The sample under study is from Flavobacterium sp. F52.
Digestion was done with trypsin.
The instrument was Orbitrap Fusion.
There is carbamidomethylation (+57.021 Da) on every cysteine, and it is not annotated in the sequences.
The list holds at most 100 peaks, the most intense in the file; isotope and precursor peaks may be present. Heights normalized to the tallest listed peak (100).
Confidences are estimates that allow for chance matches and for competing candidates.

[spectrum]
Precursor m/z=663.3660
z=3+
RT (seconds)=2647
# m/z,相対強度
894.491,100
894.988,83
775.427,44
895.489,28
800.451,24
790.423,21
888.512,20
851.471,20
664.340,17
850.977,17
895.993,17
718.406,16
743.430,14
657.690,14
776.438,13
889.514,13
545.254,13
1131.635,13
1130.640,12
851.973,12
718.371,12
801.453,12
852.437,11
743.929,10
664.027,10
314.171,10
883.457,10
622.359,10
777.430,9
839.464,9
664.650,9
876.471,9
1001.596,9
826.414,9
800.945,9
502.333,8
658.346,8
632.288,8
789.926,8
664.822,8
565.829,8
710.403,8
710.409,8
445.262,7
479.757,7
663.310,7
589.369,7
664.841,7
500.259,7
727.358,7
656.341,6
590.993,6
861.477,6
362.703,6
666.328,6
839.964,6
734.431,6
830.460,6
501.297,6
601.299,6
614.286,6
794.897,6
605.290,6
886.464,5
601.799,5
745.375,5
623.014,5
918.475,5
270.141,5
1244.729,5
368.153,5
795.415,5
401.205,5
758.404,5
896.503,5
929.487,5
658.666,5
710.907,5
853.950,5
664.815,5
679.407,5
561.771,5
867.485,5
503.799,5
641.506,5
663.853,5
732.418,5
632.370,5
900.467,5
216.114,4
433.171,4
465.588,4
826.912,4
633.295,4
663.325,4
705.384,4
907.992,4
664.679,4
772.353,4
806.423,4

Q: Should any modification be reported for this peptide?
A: No reportable modification.

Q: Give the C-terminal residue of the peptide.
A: Lysine, i.e. K.

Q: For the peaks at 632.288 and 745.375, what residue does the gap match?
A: Gap: 113.087 | Match: leucine or isoleucine (L/I) | Residue mass: 113.084

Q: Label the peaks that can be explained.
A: y4 (502.333); y5 (589.369); y6 (718.406); y7 (775.427); y8 (888.512); y9 (1001.596); y9^2 (501.297); y10 (1130.640); y10^2 (565.829); y11^2 (622.359); y13^2 (743.430); y14^2 (800.451); y15^2 (850.977); y16^2 (894.491); b6 (632.288); b7 (745.375); y7-NH3 (758.404); y13-H2O^2 (734.431); b3-H2O (270.141); b6-H2O (614.286); b7-H2O (727.358); parent-NH3^3 (657.690); b6 iso1 (633.295); y13^2 iso1 (743.929); y15^2 iso1 (851.471); y15^2 iso2 (851.973); y8 iso1 (889.514); y16^2 iso1 (894.988); y16^2 iso2 (895.489); y16^2 iso3 (895.993); y10 iso1 (1131.635)

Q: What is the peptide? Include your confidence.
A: SLSTNELIELLGESLNKK
Certainty: 0.99

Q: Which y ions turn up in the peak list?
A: y4, y5, y6, y7, y8, y9, y10, y11, y13, y14, y15 and y16.

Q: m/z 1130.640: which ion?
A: The peak at m/z 1130.640 belongs to y10, i.e. the last 10 residues (ELLGESLNKK), charge 1+.